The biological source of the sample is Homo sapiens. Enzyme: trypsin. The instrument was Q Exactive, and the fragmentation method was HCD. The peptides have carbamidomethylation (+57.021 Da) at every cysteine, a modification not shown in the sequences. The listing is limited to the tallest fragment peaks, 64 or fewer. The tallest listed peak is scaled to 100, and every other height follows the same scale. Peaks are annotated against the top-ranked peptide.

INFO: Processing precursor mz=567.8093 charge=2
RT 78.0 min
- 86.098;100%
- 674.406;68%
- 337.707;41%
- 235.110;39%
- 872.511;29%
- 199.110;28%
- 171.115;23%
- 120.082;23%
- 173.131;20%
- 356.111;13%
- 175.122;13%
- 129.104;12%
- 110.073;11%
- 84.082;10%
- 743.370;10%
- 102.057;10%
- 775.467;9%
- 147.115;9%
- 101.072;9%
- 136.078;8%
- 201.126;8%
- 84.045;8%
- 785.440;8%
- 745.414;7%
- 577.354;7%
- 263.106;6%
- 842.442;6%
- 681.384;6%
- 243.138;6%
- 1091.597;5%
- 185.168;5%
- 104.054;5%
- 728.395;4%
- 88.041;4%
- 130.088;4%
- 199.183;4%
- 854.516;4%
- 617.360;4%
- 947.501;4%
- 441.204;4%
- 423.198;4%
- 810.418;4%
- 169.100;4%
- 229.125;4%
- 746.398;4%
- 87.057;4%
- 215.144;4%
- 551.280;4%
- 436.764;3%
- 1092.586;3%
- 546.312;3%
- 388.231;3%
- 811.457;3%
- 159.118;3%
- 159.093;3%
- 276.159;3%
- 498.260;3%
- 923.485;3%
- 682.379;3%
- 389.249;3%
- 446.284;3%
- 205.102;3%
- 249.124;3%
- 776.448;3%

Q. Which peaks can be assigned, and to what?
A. 175.12 y1 | 577.35 y5 | 674.41 y6 | 337.71 y6++ | 388.23 y7++ | 872.51 y8 | 436.76 y8++ | 263.11 b2 | 88.04 a1 | 235.11 a2 | 120.08 imm(F)

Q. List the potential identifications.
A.
1. DFPTPGVVFR, 99%

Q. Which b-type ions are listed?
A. b2.

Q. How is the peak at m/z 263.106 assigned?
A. It is b2 at m/z 263.106: the first 2 residues (DF), charge 1+.

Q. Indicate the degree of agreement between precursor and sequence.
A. A theoretical m/z of 567.8007 puts the error at +15.1 ppm.

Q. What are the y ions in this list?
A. y1, y5, y6, y7 and y8.